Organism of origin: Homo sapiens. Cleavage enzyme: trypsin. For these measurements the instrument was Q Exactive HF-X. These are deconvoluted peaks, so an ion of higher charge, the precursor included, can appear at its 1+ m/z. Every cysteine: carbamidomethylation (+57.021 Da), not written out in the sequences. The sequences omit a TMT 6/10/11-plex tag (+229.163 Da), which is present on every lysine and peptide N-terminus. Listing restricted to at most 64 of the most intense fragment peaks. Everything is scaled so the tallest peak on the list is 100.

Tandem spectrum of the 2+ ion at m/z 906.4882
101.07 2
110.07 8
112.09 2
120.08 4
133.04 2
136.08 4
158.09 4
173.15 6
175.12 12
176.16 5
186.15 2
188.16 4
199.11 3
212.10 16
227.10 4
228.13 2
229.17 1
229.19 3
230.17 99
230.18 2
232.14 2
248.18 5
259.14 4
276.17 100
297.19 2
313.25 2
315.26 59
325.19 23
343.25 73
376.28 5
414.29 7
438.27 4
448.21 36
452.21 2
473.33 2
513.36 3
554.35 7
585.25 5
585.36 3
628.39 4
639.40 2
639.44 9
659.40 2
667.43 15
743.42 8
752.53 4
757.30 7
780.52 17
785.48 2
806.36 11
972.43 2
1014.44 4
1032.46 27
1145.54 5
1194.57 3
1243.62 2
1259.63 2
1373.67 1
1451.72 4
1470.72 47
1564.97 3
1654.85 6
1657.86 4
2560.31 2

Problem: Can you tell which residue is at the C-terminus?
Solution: R, that is, arginine.

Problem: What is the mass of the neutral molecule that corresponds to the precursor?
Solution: 1810.962 Da = 2 × (m/z − 1.00728).

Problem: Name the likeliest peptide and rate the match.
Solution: IPNLLPEGSVDGDTR
Confidence: 99%
Close rivals: none

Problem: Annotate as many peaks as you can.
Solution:
- 276.17: y(2)
- 230.17: cleaved tag
- 343.25: b(1)
- 315.26: a(1)
- 448.21: y(4)
- 1032.46: y(10)
- 325.19: int(PNL)
- 780.52: b(5)
- 212.10: int(PN)
- 667.43: b(4)
- 175.12: y(1)
- 806.36: y(8)
- 639.44: a(4)
- 554.35: b(3)
- 1145.54: y(11)
- 585.25: int(PEGSVD)
- 752.53: a(5)
- 438.27: int(PNLL)
- 259.14: y(2)-NH3
- 227.10: int(PE)
- 1014.44: y(10)-H2O
- 1451.72: y(14)-H2O
- 158.09: y(1)-NH3
- 199.11: int(PE-CO)
- 228.13: int(NL)
- 112.09: imm(R-NH3)

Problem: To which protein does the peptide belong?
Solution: Plasminogen activator inhibitor 2 (SERPINB2, P05120), residues 181 to 195.

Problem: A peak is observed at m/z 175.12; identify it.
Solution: m/z 175.12 is due to y(1), that is, the last residue (R), charge 1+.

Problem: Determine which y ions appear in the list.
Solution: y1, y2, y4, y8, y10 and y11.